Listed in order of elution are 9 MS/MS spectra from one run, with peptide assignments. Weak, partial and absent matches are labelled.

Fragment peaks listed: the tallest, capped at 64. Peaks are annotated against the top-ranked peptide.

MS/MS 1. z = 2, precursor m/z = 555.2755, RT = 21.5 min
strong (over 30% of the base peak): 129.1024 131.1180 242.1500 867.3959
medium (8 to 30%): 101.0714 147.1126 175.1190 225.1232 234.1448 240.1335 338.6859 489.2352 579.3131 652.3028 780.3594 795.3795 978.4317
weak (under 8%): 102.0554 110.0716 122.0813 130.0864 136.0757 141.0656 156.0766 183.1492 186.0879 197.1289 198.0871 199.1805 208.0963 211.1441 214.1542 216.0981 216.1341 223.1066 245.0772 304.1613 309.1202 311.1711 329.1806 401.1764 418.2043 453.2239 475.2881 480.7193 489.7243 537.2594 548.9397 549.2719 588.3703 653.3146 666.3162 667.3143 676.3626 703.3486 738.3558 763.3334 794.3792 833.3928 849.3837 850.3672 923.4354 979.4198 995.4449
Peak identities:
mz,ion
175.1190,y1
304.1613,y2
418.2043,y3
489.2352,y4
652.3028,y5
780.3594,y6
867.3959,y7
995.4449,y8
242.1500,b2
329.1806,b3
401.1764,y3-17
763.3334,y6-17
849.3837,y7-18
850.3672,y7-17
978.4317,y8-17
489.7243,y8-17^2+
225.1232,b2-17
311.1711,b3-18
214.1542,a2
186.0879,internal AN
198.0871,internal QS-18
216.0981,internal QS
101.0714,immonium Q
102.0554,immonium E
136.0757,immonium Y
Sequences that fit: {"LQSQYANER at M+1": 0.99}
Matched intensity: 52%; Bonds covered: 8 of 8; Neutral mass: 1108.536 Da (M+1 peak)

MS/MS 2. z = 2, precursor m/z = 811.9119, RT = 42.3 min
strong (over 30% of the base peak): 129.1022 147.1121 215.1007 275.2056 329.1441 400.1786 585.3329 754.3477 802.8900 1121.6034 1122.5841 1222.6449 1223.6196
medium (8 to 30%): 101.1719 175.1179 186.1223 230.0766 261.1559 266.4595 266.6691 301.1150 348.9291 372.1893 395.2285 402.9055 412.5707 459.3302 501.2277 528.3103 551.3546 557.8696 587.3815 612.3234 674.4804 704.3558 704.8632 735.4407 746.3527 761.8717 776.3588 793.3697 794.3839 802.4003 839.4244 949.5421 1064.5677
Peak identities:
mz,ion
147.1121,y1
275.2056,y2
459.3302,y4
587.3815,y5
949.5421,y8
1064.5677,y9
1121.6034,y10
1222.6449,y11
704.3558,y13^2+
761.8717,y14^2+
215.1007,b2
329.1441,b3
400.1786,b4
501.2277,b5
129.1022,y1-18
802.4003,precursor-18^2+
802.8900,precursor-17^2+
230.0766,internal DN
301.1150,internal DNA
704.8632,y13^2+ iso1
Sequences that fit: {"VDNATGDTNFQALKK at M+1": 0.99}
Matched intensity: 56%; Bonds covered: 11 of 14; Protein match: Clp R domain-containing protein (AXG93_4368s1120, A0A176VZ33); Residues: 152-166; Protein's organism: Marchantia polymorpha; Neutral mass: 1621.809 Da (M+1 peak)

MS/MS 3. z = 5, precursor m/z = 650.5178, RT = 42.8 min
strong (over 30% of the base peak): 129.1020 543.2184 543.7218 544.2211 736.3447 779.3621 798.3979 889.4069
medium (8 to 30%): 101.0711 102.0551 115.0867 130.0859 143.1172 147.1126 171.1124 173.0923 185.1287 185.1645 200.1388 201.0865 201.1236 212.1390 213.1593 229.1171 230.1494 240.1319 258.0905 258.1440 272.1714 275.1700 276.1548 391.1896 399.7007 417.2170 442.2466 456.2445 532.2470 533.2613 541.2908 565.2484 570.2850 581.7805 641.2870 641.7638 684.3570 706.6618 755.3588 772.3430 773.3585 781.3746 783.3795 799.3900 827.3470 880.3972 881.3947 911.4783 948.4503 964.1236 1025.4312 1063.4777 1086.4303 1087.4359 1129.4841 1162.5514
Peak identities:
mz,ion
147.1126,y1
276.1548,y2
533.2613,y4
417.2170,y7^2+
948.4503,y8
1063.4777,y9
532.2470,y9^2+
1162.5514,y10
581.7805,y10^2+
889.4069,y16^2+
736.3447,y20^3+
779.3621,y21^3+
964.1236,y26^3+
229.1171,b2
684.3570,b6
798.3979,b7
399.7007,b7^2+
911.4783,b8
456.2445,b8^2+
129.1020,y1-18
130.0859,y1-17
258.1440,y2-18
880.3972,y16-18^2+
781.3746,b7-17
391.1896,b7-17^2+
201.1236,a2
101.0711,immonium Q
102.0551,immonium E
Sequences that fit: {"VEKPTENIEAETKPSESSQVDDTAKQEEK at M+2": 0.99}
Matched intensity: 48%; Bonds covered: 14 of 28; Protein match: Uncharacterized protein (AXG93_2852s1330, A0A176WKM4); Residues: 864-892; Protein's organism: Marchantia polymorpha; Neutral mass: 3247.553 Da (M+2 peak)

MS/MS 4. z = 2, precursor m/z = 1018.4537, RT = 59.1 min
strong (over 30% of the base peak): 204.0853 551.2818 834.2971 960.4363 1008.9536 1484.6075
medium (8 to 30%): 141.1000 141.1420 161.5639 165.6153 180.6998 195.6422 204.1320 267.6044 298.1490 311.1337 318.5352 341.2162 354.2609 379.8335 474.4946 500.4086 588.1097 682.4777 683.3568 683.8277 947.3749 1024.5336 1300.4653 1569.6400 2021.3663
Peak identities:
mz,ion
204.1320,y2
551.2818,y5
960.4363,y17^2+
834.2971,b7
947.3749,b8
1484.6075,b13
1008.9536,precursor-18^2+
Sequences that fit: {"DSHSDEYLHTDLAPSYGK at M+1": 0.70}
Neutral mass: 2034.893 Da (M+1 peak)

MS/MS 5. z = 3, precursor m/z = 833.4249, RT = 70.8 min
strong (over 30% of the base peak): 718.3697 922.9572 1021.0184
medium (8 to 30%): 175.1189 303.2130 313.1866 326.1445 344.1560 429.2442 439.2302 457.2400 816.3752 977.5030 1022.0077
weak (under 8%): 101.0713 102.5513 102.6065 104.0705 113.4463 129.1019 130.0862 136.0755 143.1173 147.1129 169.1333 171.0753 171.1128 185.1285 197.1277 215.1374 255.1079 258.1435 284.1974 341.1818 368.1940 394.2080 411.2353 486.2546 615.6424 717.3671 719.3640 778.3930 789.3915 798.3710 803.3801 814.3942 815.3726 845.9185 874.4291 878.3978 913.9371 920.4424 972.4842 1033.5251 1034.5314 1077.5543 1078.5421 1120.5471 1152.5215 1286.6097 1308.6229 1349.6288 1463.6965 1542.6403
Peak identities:
mz,ion
175.1189,y1
303.2130,y2
920.4424,y8
1033.5251,y9
1120.5471,y10
1463.6965,y14
845.9185,y17^2+
874.4291,y18^2+
922.9572,y19^2+
972.4842,y20^2+
1021.0184,y21^2+
1077.5543,y22^2+
344.1560,b5
457.2400,b6
816.3752,y7-17
255.1079,b4-18
326.1445,b5-18
439.2302,b6-18
429.2442,a6
143.1173,internal GL-28
169.1333,internal PV-28
171.1128,internal GL
185.1285,internal AL
197.1277,internal PV
258.1435,internal ISG
101.0713,immonium Q
1034.5314,y9 iso1
Sequences that fit: {"GGGTALPVPGGGLNTGASISGEQTDKR at M+1": 0.90}
Matched intensity: 63%; Bonds covered: 12 of 26; Neutral mass: 2497.253 Da (M+1 peak)

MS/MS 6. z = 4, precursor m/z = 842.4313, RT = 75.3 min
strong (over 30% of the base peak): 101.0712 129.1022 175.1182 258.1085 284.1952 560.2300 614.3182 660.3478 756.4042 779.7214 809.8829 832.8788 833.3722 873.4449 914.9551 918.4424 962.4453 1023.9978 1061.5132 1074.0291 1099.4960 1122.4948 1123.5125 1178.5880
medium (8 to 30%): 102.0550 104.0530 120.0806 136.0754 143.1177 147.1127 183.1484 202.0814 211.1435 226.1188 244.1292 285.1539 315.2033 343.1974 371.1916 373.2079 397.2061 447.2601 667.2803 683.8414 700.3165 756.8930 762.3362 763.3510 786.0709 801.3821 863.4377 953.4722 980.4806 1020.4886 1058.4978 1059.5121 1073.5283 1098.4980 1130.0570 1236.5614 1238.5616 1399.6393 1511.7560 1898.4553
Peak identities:
mz,ion
147.1127,y1
373.2079,y3
756.4042,y13^2+
914.9551,y16^2+
980.4806,y17^2+
1023.9978,y18^2+
1073.5283,y19^2+
1178.5880,y21^2+
786.0709,y21^3+
244.1292,b3
343.1974,b4
614.3182,b7
129.1022,y1-18
371.1916,y6-18^2+
226.1188,b3-18
315.2033,a4
397.2061,internal PVAE
102.0550,immonium E
104.0530,immonium M
1074.0291,y19^2+ iso1
Sequences that fit: {"ATAVEAAPVAEPIVSMSTEPTVETKPEEKPEK at M+1": 0.90}
Matched intensity: 30%; Bonds covered: 11 of 31; Protein match: H15 domain-containing protein (AXG93_1855s1010, A0A176VLP1); Residues: 2-33; Protein's organism: Marchantia polymorpha; Neutral mass: 3365.696 Da (M+1 peak)

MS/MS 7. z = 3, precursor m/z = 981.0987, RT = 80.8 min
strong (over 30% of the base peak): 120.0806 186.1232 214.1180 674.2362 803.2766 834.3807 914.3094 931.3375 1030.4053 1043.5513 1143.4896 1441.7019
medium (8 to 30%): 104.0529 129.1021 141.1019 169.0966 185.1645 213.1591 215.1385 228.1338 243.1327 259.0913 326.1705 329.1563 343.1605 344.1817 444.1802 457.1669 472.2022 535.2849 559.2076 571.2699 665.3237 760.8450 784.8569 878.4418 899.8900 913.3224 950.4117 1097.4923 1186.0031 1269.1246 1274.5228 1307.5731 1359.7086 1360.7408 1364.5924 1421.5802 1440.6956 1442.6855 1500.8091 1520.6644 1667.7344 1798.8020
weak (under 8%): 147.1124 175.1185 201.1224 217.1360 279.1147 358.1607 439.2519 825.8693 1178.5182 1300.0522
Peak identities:
mz,ion
175.1185,y1
329.1563,y3
444.1802,y4
559.2076,y5
674.2362,y6
803.2766,y7
931.3375,y8
1030.4053,y9
1143.4896,y10
1274.5228,y11
1421.5802,y12
1186.0031,y21^2+
1300.0522,y23^2+
1364.5924,y24^2+
214.1180,b2
343.1605,b3
472.2022,b4
571.2699,b5
878.4418,b8
1520.6644,b14
760.8450,b14^2+
1667.7344,b15
834.3807,b15^2+
1798.8020,b16
899.8900,b16^2+
913.3224,y8-18
914.3094,y8-17
457.1669,y8-18^2+
825.8693,b15-17^2+
186.1232,a2
185.1645,internal IV-28
213.1591,internal IV
228.1338,internal VQ
259.0913,internal EE
279.1147,internal FM
358.1607,internal VEE
104.0529,immonium M
120.0806,immonium F
Sequences that fit: {"NVEEVGLHPGTEEEFMIVQEDDDN(-nh3)GR": 0.70}
Neutral mass: 2940.274 Da

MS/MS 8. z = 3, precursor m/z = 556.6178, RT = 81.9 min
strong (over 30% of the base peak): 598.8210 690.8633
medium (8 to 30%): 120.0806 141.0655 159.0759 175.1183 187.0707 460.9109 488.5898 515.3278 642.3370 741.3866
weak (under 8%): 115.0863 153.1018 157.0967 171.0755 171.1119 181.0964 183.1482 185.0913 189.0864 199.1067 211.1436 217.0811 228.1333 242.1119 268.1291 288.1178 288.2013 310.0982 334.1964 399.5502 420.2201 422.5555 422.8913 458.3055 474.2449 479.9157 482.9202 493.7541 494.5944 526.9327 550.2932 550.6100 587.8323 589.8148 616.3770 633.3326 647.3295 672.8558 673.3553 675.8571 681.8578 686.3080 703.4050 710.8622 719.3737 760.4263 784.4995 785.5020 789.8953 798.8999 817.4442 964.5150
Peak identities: none
Sequences that fit: unknown
Neutral mass: 1666.832 Da

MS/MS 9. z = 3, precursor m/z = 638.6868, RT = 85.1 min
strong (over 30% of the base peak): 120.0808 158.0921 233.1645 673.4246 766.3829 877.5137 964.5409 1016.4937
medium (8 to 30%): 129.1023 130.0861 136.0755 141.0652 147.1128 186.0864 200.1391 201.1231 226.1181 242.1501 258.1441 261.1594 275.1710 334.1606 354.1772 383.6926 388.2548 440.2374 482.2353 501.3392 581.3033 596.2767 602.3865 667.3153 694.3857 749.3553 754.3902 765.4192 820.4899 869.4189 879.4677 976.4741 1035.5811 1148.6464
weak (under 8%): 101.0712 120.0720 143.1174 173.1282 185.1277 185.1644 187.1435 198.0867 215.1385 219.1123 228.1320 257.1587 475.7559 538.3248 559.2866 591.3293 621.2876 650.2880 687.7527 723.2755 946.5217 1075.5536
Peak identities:
mz,ion
147.1128,y1
275.1710,y2
388.2548,y3
501.3392,y4
602.3865,y5
673.4246,y6
820.4899,y7
877.5137,y8
964.5409,y9
1035.5811,y10
186.0864,b2
596.2767,b6
667.3153,b7
766.3829,b8
879.4677,b9
129.1023,y1-18
130.0861,y1-17
257.1587,y2-18
258.1441,y2-17
650.2880,b7-17
749.3553,b8-17
158.0921,a2
185.1277,internal IA
187.1435,internal TI-28
215.1385,internal TI
219.1123,internal FA
226.1181,internal PQ
228.1320,internal GAV
242.1501,internal IQ
354.1772,internal PQQ
482.2353,internal PQQGA
581.3033,internal PQQGAV
101.0712,immonium Q
120.0808,immonium F
Sequences that fit: {"NAPQQGAVIASGFATIIQK": 0.99}
Matched intensity: 66%; Bonds covered: 14 of 18; Neutral mass: 1913.039 Da; Cleavage: one end was not made by the enzyme

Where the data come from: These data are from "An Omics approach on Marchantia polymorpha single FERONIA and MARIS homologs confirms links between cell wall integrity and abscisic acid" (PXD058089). The specimen is from Marchantia polymorpha. Experimental condition: run type: fraction series; material: thallus with rhizoids; pooled conditions: Tak-1, Tak-2, Mpfer-1, Mpmri-1; extract: strong cation exchange fractionation; fraction: SCX fraction 6. For digestion, trypsin was used. The mass spectrometer used was Q Exactive Plus, with HCD as the fragmentation method.